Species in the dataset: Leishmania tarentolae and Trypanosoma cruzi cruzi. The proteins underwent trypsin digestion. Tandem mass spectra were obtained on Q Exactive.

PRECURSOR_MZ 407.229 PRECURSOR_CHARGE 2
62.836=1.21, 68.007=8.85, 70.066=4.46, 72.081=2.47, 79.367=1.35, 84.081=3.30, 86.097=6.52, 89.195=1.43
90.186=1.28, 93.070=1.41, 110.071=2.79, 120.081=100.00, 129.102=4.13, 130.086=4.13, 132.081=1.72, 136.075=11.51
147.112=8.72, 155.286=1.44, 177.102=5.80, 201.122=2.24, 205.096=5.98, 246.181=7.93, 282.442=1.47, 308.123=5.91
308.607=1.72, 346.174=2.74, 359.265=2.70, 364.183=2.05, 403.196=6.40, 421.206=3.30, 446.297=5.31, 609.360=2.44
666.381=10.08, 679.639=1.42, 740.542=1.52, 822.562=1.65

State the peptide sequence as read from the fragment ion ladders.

The precursor ion at m/z 407.229 carries charge 2+, so its neutral mass is 812.443 Da.

y ladder (C-terminus first), start = water + proton (19.018):
y1 147.112: +128.094 = K
y2 246.181: +99.069 = V
y3 359.265: +113.084 = L/I
y4 446.297: +87.032 = S
y5 609.360: +163.063 = Y
y6 666.381: +57.021 = G
From the final y ion to the whole peptide (MH+): 147.07 = F

FGYSLVK, calculated mass 812.443 Da, is the peptide that was matched. These steps cannot tell L from I.

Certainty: very strong
Assignments: 72.081 is imm(V), 84.081 is imm(K-NH3), 86.097 is imm(L/I), 120.081 is imm(F), 129.102 is y1-H2O, 130.086 is y1-NH3, 136.075 is imm(Y), 147.112 is y1, 177.102 is a2, 201.122 is internal SL, 205.096 is b2, 246.181 is y2, 308.123 is internal GYS, 346.174 is internal YSL-H2O, 359.265 is y3, 364.183 is internal YSL, 421.206 is internal GYSL, 446.297 is y4, 609.360 is y5, 666.381 is y6